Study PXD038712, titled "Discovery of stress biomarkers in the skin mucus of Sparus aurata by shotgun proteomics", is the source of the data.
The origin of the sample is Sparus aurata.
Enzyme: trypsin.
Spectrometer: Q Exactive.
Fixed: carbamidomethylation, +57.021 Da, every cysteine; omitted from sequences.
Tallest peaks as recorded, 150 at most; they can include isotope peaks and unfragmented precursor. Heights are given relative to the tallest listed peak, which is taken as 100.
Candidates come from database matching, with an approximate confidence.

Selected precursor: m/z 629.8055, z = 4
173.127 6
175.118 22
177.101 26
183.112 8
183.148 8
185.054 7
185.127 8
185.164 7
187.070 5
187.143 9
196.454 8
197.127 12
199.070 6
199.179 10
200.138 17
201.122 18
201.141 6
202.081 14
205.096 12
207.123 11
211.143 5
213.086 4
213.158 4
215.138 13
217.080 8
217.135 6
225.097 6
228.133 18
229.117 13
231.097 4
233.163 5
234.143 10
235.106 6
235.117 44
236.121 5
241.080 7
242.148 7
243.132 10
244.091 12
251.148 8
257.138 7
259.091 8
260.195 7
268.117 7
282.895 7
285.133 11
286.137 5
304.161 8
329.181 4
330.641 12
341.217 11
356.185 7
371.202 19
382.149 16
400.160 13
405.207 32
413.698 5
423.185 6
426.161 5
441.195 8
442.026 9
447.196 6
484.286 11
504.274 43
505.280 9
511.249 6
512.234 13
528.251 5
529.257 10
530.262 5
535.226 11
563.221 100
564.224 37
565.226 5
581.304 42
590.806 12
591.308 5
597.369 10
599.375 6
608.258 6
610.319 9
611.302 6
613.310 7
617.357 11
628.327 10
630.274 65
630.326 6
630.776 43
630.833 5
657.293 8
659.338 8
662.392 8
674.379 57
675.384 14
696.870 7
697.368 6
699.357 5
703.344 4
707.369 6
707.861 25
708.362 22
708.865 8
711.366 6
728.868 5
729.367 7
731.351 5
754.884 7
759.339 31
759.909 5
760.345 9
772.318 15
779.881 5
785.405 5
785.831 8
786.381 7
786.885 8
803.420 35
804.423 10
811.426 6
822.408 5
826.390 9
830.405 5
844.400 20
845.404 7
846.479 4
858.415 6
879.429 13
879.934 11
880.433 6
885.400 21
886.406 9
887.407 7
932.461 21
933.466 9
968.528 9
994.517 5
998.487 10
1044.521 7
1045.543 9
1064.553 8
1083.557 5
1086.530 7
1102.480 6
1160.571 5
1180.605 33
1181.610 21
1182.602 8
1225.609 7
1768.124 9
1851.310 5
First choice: HFDYPVVEDPHPN[Deamidated]GAGWLIHSK, 90%
PTMs: deamidation on N13
Mass error: +0.3 ppm
Intensity explained: 31%
Backbone bonds with an ion: 15 of 21
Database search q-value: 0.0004
Source protein: Plakophilin 1b (PKP1, A0A671YUV4)
Position in protein: 533-554
Taxon: Sparus aurata
Fragment matches: 234.14 = y2 | 371.20 = y3 | 484.29 = y4 | 597.37 = y5 | 968.53 = y9 | 1083.56 = y10 | 1180.61 = y11 | 590.81 = y11^2 | 659.34 = y12^2 | 707.86 = y13^2 | 879.43 = y16^2 | 285.13 = b2 | 400.16 = b3 | 563.22 = b4 | 330.64 = b5^2 | 759.34 = b6 | 858.42 = b7 | 1102.48 = b9 | 177.10 = y3-H2O^2 | 382.15 = b3-H2O | 257.14 = a2 | 535.23 = a4 | 731.35 = a6 | 244.09 = internal-N[Deamidated]GA | 426.16 = internal-FDY | 441.20 = internal-VEDP | 447.20 = internal-DPHP | 286.14 = b2 M+1 | 564.22 = b4 M+1 | 565.23 = b4 M+2 | 591.31 = y11^2 M+1 | 708.36 = y13^2 M+1 | 708.87 = y13^2 M+2 | 760.35 = b6 M+1 | 879.93 = y16^2 M+1 | 880.43 = y16^2 M+2 | 1181.61 = y11 M+1